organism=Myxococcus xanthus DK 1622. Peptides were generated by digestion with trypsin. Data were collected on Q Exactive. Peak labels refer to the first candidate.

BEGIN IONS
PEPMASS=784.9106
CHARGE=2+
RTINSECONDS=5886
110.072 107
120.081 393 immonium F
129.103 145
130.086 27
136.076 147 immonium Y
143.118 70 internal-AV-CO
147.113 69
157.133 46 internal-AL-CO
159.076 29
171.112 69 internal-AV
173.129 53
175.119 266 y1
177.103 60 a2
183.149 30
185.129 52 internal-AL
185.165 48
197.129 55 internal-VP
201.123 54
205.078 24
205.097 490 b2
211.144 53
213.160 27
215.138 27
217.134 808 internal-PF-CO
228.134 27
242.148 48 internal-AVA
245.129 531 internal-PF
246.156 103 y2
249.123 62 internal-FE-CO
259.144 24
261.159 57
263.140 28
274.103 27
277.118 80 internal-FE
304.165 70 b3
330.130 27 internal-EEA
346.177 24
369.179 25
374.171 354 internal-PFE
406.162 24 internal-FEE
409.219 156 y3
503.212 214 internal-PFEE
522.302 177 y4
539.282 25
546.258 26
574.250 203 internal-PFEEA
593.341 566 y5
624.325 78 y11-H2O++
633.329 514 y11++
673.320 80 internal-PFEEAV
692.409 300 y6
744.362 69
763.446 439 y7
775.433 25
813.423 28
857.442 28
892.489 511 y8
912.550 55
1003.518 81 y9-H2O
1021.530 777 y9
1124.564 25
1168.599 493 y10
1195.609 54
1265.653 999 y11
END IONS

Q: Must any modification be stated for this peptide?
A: No, there is none to report.

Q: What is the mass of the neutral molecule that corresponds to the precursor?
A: 1567.807 Da, calculated as (m/z − 1.00728) × 2.

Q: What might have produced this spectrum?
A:
1. FGVPFEEAVALYAR | high, 99%

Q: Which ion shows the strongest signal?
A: The peak at m/z 1265.653 is assigned to y11, which represents the last 11 residues (PFEEAVALYAR), charge 1+.

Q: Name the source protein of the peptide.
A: Diaminopimelate decarboxylase (lysA, Q1CZV7), residues 171 to 184.

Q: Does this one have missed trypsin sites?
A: None were missed.

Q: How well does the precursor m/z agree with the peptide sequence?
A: Error in ppm: +2.0 (calculated m/z 784.9090).